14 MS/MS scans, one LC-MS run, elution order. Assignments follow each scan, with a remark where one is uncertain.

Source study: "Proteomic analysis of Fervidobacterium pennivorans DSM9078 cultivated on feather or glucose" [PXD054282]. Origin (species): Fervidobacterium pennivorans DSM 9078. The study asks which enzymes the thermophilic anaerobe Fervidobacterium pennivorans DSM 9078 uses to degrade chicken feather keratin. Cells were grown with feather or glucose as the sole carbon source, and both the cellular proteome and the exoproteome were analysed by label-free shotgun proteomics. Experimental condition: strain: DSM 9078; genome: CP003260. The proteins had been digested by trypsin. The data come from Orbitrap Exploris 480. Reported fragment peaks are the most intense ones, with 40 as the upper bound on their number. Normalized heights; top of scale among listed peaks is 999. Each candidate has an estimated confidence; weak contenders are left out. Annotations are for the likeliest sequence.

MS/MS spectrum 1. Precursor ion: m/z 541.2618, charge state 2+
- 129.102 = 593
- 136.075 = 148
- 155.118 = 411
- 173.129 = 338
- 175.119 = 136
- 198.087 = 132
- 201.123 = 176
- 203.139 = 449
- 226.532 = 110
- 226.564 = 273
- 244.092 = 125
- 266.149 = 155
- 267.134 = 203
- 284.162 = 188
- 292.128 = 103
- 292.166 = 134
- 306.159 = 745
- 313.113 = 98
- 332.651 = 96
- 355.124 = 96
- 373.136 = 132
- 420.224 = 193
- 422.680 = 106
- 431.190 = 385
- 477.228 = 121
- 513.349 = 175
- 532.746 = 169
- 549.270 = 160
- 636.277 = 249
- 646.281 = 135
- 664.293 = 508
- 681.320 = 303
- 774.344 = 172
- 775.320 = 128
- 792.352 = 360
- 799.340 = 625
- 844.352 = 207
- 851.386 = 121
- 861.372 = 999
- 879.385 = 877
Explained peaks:
203.139 y2 +LA
292.166 b2 +KY
420.224 b3 +Q
549.270 b4 +E
664.293 b5 +D
332.651 b5^2
792.352 b6 +Q
879.385 b7 +S
646.281 b5-H2O
774.344 b6-H2O
775.320 b6-NH3
861.372 b7-H2O
431.190 b7-H2O^2
851.386 a7
532.746 prec-NH3^2
173.129 int SL-CO
201.123 int SL
244.092 int DQ
292.128 int YQ
355.124 int QED-H2O
373.136 int QED
136.075 Y immonium
Proposed sequence: KYQEDQSLA
Conf.: 99%
Other contenders: none
Mods: none
Calculated monoisotopic mass: 1080.5088 Da
Cleavage: one end was not made by the enzyme

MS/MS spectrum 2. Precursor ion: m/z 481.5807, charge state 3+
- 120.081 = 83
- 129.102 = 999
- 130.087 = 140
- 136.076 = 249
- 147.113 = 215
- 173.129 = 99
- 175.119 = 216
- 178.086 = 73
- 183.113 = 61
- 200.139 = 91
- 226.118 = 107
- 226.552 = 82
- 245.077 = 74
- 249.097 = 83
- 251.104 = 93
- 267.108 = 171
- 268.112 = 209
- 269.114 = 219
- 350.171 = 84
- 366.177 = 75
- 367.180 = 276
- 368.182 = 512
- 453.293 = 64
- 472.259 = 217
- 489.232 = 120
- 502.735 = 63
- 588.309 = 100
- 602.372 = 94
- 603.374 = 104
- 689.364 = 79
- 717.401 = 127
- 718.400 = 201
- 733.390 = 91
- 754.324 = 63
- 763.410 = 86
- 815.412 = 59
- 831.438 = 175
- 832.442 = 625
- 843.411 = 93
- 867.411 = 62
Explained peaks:
147.113 y1 +K
754.324 y6
867.411 y7 +L
502.735 y8^2 +H
129.102 y1-H2O
130.087 y1-NH3
200.139 y2-H2O
226.118 b2-NH3
136.076 Y immonium
Proposed sequence: KNPVHLDEEYAK
Conf.: 90%
Other contenders: none
Mods: none
Calculated monoisotopic mass: 1441.7201 Da
Cleavage: one end was not made by the enzyme

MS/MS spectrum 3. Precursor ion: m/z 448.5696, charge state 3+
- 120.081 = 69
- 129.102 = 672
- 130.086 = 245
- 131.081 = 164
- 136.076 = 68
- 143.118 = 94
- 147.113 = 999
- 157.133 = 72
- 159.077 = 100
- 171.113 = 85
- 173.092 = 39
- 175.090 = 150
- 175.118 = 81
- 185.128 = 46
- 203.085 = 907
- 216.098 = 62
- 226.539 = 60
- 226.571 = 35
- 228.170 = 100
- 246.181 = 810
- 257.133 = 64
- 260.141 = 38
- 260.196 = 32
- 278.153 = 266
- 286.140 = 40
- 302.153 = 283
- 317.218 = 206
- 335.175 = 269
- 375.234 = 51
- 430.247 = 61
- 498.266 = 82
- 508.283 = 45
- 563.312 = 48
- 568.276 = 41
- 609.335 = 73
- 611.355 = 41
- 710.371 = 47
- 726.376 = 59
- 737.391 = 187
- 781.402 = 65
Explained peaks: nothing assigned
Proposed sequence: no reliable match

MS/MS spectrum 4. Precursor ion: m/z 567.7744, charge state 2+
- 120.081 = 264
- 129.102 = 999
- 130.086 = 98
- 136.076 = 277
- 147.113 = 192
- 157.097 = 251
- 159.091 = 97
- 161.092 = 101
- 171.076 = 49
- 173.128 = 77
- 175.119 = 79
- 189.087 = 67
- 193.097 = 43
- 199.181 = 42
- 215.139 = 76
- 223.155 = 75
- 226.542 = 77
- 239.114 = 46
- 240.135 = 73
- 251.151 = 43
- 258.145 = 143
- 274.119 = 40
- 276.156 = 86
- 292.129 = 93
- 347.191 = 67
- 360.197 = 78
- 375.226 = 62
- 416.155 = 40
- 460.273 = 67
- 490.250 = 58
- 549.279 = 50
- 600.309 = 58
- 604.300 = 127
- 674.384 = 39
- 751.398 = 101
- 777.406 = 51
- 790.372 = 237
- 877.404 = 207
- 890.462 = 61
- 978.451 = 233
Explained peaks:
147.113 y1 +K
276.156 y2 +E
375.226 y3 +V
490.250 y4 +D
790.372 y6 +WN
877.404 y7 +S
978.451 y8 +T
157.097 b2 +GV
258.145 b3 +T
130.086 y1-NH3
240.135 b3-H2O
129.102 a2
161.092 int TS-CO
171.076 int TS-H2O
189.087 int TS
274.119 int SW
416.155 int WND
159.091 W immonium
Proposed sequence: GVTSWNDVEK
Conf.: 99%
Other contenders: none
Mods: none
Calculated monoisotopic mass: 1133.5353 Da
Cleavage: one end was not made by the enzyme

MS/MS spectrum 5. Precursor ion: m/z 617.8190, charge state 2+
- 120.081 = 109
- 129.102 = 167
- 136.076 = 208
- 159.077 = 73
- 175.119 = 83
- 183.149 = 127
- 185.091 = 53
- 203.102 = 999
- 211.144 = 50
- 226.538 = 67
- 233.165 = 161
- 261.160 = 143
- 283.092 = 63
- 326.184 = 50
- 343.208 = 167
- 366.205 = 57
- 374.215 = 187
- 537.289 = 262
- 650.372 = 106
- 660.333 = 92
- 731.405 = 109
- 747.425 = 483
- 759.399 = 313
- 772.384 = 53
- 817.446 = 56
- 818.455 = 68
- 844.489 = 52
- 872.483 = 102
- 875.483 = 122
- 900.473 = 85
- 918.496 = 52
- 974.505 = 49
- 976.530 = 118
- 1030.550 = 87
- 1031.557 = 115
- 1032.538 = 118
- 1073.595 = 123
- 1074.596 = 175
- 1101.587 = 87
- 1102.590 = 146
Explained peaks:
203.102 y2 +PS
261.160 b2 +IF
817.446 b7
918.496 b8 +T
1032.538 b9 +N
185.091 y2-H2O
233.165 a2
120.081 F immonium
Proposed sequence: IFLKDEATNPS
Conf.: 80%
Other contenders: none

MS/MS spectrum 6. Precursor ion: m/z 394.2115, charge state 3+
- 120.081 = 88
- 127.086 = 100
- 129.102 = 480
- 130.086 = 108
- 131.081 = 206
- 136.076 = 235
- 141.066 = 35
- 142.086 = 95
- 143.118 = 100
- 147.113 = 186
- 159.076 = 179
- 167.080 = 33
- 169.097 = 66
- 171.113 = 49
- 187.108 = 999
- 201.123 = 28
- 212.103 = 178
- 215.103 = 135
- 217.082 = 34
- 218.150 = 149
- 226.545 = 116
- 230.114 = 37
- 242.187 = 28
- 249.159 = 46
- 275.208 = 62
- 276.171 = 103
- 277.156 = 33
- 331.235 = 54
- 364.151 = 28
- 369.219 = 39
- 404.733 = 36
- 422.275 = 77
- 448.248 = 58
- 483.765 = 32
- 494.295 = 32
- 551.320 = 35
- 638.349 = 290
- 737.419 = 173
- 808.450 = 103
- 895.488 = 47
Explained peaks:
147.113 y1 +K
275.208 y2 +K
422.275 y3 +F
551.320 y4 +E
638.349 y5 +S
737.419 y6 +V
808.450 y7 +A
404.733 y7^2
895.488 y8 +S
448.248 y8^2
483.765 y9^2 +A
215.103 b2 +DV
129.102 y1-H2O
130.086 y1-NH3
187.108 a2
131.081 int AS-CO
141.066 int AS-H2O
143.118 int VA-CO
159.076 int AS
171.113 int VA
212.103 int ASA-H2O
217.082 int SE
230.114 int ASA
276.171 int FK
364.151 int SEF
120.081 F immonium
Proposed sequence: DVASAVSEFKK
Conf.: 99%
Other contenders: none
Mods: none
Calculated monoisotopic mass: 1179.6136 Da
Cleavage: one end was not made by the enzyme

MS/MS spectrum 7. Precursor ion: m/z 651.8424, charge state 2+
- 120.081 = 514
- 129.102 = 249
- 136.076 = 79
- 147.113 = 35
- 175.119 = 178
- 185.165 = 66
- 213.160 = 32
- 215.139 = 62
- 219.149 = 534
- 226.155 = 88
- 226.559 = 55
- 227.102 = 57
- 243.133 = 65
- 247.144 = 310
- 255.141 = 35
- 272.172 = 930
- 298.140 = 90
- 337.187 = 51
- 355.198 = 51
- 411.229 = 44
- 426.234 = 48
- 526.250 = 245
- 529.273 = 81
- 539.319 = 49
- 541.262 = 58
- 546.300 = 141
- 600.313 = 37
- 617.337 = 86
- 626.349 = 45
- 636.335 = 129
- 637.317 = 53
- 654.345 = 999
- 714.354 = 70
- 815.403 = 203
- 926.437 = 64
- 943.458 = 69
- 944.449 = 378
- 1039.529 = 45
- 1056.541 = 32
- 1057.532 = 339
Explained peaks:
175.119 y1 +R
546.300 y5
617.337 y6 +A
943.458 y9 +E(-h2o)TN
1056.541 y10 +I
247.144 b2 +FV
529.273 y5-NH3
600.313 y6-NH3
714.354 y7-NH3
815.403 y8-NH3
926.437 y9-NH3
219.149 a2
120.081 F immonium
Proposed sequence: FVIE(-h2o)TNAGNTVR
Conf.: 30%
Other contenders: FVIET(-h2o)NAGNTVR, 5%

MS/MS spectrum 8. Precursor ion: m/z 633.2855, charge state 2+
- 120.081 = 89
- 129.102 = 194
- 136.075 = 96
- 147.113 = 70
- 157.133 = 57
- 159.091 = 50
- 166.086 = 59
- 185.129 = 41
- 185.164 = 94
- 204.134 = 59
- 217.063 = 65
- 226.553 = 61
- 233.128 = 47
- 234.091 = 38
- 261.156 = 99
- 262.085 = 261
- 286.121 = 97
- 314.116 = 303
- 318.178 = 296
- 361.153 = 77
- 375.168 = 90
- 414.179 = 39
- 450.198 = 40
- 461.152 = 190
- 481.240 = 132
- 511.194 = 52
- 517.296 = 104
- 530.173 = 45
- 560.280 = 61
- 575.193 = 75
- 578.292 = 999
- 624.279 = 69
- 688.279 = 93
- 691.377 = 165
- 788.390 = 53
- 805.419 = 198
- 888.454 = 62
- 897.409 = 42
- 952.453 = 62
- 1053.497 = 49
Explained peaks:
147.113 y1 +K
204.134 y2 +G
261.156 y3 +G
318.178 y4 +G
481.240 y5 +Y
578.292 y6 +P
691.377 y7 +L
805.419 y8 +N
952.453 y9 +M(ox)
314.116 b3 +C(pyrocam)AV
461.152 b4 +M(ox)
575.193 b5 +N
688.279 b6 +L
129.102 y1-H2O
788.390 y8-NH3
888.454 y9-CH4SO
511.194 b5-CH4SO
286.121 a3
624.279 prec-H2O^2
234.091 int M(ox)N-CO
262.085 int M(ox)N
361.153 int VM(ox)N
375.168 int M(ox)NL
136.075 Y immonium
Proposed sequence: C(pyrocam)AVM(ox)NLPYGGGK
Conf.: 70%
Other contenders: none

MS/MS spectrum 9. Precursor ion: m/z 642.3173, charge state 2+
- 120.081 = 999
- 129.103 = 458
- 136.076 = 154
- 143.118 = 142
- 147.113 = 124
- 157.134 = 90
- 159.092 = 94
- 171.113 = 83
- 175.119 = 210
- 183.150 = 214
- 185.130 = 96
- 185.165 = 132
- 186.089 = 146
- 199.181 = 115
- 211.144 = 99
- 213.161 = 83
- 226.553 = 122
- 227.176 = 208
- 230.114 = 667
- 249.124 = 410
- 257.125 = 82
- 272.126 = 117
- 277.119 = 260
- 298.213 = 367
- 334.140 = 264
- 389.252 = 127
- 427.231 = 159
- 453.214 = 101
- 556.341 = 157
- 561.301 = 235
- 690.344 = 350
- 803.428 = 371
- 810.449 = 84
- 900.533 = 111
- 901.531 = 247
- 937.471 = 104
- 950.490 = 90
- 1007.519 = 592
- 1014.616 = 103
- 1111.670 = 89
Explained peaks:
175.119 y1 +R
389.252 y3 +IT
561.301 y5 +GD
690.344 y6 +E
803.428 y7 +I
950.490 y8 +F
1007.519 y9 +G
277.119 b2 +FE
334.140 b3 +G
249.124 a2
120.081 F immonium
Proposed sequence: FEGFIEGDITR
Conf.: 99%
Other contenders: none
Mods: none
Calculated monoisotopic mass: 1282.6194 Da
Cleavage: one end was not made by the enzyme

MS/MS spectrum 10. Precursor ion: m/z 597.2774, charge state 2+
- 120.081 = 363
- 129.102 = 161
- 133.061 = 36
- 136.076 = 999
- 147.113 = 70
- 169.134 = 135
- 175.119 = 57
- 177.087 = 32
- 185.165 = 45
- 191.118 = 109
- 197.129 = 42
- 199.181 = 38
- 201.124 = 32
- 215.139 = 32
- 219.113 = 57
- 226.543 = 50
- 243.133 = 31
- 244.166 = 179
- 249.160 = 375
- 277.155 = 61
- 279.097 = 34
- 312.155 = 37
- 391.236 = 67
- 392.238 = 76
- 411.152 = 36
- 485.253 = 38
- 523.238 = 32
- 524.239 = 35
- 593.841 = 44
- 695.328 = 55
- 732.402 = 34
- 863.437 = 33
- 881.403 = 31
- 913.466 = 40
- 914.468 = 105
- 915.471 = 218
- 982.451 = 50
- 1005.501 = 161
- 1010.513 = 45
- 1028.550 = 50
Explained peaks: nothing assigned
Proposed sequence: unidentified

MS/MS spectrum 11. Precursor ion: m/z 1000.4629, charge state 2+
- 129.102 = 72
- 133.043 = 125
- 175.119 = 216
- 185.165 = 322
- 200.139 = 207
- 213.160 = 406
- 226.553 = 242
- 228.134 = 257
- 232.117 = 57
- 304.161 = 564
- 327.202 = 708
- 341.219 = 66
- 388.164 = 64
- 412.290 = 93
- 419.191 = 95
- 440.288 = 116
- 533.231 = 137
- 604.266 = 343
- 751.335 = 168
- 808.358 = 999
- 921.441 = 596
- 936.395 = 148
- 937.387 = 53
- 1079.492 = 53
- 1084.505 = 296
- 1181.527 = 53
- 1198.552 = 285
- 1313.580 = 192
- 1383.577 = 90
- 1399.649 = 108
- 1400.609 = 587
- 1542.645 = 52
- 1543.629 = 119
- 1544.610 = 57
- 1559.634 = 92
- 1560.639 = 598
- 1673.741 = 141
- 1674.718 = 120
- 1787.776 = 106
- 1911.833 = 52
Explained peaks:
175.119 y1 +R
304.161 y2 +E
419.191 y3 +D
533.231 y4 +N
604.266 y5 +A
751.335 y6 +F
808.358 y7 +G
921.441 y8 +L
1084.505 y9 +Y
1198.552 y10 +N
1313.580 y11 +N(deam)
1400.609 y12 +S
1560.639 y13 +C(cam)
1787.776 y15 +NL
213.160 b2 +VL
327.202 b3 +N
440.288 b4 +L
1079.492 b9
1181.527 y10-NH3
1383.577 y12-NH3
185.165 a2
412.290 a4
200.139 int LN-CO
228.134 int LN
341.219 int LNL
388.164 int NLC(cam)
133.043 C(cam) immonium
Proposed sequence: VLNLC(cam)SN(deam)NYLGFANDER
Conf.: 98%
Other contenders: none
Mods: carbamidomethylation on C5 and deamidation on N7
Calculated monoisotopic mass: 1998.9105 Da

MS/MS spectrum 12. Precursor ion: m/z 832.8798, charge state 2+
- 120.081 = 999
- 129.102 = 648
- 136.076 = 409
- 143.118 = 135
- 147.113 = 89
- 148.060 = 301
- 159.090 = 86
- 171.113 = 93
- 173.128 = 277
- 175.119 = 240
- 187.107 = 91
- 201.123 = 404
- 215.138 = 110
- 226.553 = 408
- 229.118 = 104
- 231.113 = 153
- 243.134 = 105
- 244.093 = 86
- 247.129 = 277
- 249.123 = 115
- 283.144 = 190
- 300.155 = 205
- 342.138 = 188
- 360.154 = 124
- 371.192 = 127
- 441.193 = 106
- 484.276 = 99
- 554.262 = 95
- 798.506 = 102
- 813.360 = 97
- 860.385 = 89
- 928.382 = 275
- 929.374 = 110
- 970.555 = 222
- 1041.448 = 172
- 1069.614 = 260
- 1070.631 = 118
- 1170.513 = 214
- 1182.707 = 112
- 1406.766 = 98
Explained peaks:
148.060 y1 +E
247.129 y2 +V
554.262 b4
813.360 b6 +MQ
928.382 b7 +D
1170.513 b9 +IE
229.118 y2-H2O
283.144 a2
120.081 F immonium
136.076 Y immonium
Proposed sequence: YFKDMQDIEFTVE
Conf.: 99%
Other contenders: none
Mods: none
Calculated monoisotopic mass: 1663.7440 Da
Cleavage: one end was not made by the enzyme

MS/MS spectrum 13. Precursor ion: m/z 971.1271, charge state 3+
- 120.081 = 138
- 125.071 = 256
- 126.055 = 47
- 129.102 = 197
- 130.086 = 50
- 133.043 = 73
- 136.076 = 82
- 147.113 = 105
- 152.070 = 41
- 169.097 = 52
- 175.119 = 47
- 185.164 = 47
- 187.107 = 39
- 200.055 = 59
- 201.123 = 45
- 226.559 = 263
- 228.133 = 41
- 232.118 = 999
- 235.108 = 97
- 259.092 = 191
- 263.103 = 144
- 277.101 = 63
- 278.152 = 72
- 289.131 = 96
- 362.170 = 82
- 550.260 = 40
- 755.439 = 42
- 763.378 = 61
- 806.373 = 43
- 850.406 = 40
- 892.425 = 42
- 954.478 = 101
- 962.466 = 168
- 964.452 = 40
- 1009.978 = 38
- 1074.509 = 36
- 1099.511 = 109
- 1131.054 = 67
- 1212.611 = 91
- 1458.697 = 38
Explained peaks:
147.113 y1 +K
278.152 y2 +M
806.373 y7
962.466 y9 +GV
1099.511 y10 +H
550.260 y10^2
1212.611 y11 +L
263.103 b2 +DF
362.170 b3 +V
763.378 b6 +C(cam)KL
892.425 b7 +E
129.102 y1-H2O
130.086 y1-NH3
235.108 a2
964.452 prec-H2O^3
120.081 F immonium
133.043 C(cam) immonium
Proposed sequence: DFVC(cam)KLEGNDFC(cam)IVLHGVGENEVMK picked at isotope +2
Conf.: 90%
Other contenders: none
Mods: carbamidomethylation on C4 and carbamidomethylation on C12
Calculated monoisotopic mass: 2908.3558 Da

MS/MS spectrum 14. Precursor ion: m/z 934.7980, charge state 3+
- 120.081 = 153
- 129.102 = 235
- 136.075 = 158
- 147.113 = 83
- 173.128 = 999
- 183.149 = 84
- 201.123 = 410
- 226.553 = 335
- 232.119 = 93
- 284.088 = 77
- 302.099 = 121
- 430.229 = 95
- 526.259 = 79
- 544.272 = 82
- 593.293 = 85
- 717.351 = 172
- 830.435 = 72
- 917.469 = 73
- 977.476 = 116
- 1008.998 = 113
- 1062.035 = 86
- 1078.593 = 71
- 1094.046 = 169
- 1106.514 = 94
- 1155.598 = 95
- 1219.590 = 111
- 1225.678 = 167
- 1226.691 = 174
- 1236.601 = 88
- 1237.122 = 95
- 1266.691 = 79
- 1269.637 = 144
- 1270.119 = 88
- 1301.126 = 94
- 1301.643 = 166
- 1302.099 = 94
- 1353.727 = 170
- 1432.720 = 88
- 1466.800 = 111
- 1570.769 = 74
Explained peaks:
717.351 y6
830.435 y7 +I
977.476 y8 +M(ox)
1106.514 y9 +E
1219.590 y10 +I
1432.720 y12 +NV
1008.998 y17^2
1094.046 y19^2 +GL
1236.601 y22^2 +GDL
1301.126 y23^2 +E
201.123 b2 +TV
1155.598 y10-CH4SO
1301.643 y11-NH3
173.128 a2
284.088 int EGD-H2O
302.099 int EGD
136.075 Y immonium
Proposed sequence: TVEGDLGLYVNAHNVIEM(ox)IGEENLR picked at isotope +1
Conf.: 90%
Other contenders: none
Mods: oxidation on M18
Calculated monoisotopic mass: 2800.3702 Da